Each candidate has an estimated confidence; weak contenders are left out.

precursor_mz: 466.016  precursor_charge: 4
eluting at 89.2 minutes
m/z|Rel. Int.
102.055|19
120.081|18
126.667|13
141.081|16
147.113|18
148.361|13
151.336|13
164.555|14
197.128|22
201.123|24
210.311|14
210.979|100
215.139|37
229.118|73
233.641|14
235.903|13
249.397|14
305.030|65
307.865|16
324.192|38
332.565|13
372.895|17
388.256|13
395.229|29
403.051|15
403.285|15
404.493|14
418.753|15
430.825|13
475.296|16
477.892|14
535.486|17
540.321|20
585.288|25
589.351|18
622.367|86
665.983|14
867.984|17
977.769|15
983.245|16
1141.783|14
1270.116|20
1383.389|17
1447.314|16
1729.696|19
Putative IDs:
- LDLDQVVELTLPHLQK, almost certain, 99%
Modifications: none
Backbone bonds with an ion: 8 of 15
Organism: Bacillus subtilis
Neutral mass: 1860.035 Da
Stretches of unproven order: L1-D2, L3-Q5, V7-E8, T10-L11, P12-H13, L14-Q15
Peak annotations:
imm E 102.06
y1+ 147.11
a2+ 201.12
b2+ 229.12
b3-H2O+ 324.19
y3+ 388.26
y7++ 418.75
y8++ 475.30
b5+ 585.29
y10++ 589.35
y5+ 622.37

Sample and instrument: Derived from Bacillus subtilis subsp. subtilis str. 168. In-cell DSSO crosslinking, lysis, insoluble debris fraction, tryptic digestion, SCX enrichment/fractionation then peptide SEC; LC-MS/MS on Q Exactive HF with Ultimate 3000 UHPLC. The sample: strain: 168; material: cell debris (insoluble fraction); treatment: in-cell crosslinking with DSSO; fraction: SCX 3, SEC 8. Enzymatic digestion was performed using trypsin. For these measurements the instrument was Q Exactive HF.